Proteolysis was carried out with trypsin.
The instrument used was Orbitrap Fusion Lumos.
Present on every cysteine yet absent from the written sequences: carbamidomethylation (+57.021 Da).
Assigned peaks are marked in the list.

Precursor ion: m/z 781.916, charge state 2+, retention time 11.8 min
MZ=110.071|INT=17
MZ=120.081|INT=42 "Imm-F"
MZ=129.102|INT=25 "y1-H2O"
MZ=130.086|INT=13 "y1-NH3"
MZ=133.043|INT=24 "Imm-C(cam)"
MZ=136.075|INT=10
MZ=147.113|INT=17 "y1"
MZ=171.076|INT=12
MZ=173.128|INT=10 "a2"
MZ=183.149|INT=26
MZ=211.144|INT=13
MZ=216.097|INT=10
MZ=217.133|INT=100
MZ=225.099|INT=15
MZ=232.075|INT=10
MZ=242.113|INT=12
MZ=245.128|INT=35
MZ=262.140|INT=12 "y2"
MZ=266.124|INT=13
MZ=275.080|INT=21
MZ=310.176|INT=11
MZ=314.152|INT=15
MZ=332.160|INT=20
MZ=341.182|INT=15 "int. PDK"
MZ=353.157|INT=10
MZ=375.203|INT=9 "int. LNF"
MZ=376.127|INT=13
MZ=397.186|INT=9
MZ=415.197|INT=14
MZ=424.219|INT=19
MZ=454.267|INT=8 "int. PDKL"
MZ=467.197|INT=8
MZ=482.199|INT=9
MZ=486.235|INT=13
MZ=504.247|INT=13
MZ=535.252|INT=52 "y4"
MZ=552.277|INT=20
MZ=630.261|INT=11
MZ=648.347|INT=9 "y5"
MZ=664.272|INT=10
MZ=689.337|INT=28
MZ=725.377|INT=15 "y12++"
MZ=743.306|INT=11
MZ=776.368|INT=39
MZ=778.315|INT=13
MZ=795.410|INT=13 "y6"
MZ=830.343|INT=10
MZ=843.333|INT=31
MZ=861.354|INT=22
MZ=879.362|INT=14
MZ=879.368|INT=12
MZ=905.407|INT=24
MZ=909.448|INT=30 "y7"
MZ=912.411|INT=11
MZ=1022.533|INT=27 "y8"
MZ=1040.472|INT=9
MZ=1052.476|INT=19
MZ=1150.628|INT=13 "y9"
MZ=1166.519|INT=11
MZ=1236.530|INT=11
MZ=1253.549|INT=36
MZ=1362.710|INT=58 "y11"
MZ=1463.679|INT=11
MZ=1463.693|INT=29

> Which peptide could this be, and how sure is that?
ISPDKLNFILCDK (prob. 99%)

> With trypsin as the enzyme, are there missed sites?
1, C-terminal to K5.

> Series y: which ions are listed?
y1, y2, y4, y5, y6, y7, y8, y9, y11 and y12.

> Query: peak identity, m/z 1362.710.
What appears at m/z 1362.710 is y11, namely the last 11 residues (PDKLNFILCDK), charge 1+.